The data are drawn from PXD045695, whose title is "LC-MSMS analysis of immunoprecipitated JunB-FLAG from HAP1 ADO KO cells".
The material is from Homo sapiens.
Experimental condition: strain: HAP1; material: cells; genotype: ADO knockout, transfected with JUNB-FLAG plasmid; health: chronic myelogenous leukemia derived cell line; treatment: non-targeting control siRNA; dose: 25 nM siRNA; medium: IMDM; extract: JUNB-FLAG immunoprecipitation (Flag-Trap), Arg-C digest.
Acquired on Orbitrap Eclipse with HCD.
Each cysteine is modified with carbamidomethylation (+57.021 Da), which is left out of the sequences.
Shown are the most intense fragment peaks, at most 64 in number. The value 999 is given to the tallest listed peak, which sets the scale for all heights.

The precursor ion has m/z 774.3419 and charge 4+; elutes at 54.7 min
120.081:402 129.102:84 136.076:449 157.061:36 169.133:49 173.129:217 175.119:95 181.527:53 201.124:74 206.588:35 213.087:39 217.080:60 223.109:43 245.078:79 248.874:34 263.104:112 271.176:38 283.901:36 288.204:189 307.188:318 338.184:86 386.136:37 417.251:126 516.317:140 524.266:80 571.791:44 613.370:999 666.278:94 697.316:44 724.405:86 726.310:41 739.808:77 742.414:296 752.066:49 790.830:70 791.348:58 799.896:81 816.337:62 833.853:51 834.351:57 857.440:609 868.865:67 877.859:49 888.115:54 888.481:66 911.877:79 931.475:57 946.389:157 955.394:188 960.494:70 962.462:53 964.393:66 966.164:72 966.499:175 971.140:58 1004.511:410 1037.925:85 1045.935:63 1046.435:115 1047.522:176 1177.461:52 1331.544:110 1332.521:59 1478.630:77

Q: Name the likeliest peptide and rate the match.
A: KKYNDDSDDSYFTSSSSYFDEPVELR
Posterior probability: 99%

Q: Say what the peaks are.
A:
120.081 → F immonium
129.102 → b2^2+
136.076 → Y immonium
175.119 → y1
245.078 → internal DE
263.104 → internal FD
271.176 → y2-NH3
288.204 → y2
307.188 → y5^2+
417.251 → y3
516.317 → y4
613.370 → y5
666.278 → b11^2+
724.405 → y6-H2O
739.808 → b12^2+
742.414 → y6
833.853 → b14^2+
834.351 → b14^2+ iso1
857.440 → y7
868.865 → b15-NH3^2+
911.877 → b16-H2O^2+
955.394 → b17-H2O^2+
964.393 → b17^2+
1004.511 → y8
1045.935 → b18^2+
1046.435 → b18^2+ iso1
1331.544 → b11
1478.630 → b12

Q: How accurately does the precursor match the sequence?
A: Against the calculated m/z of 774.3414, the error is +0.7 ppm.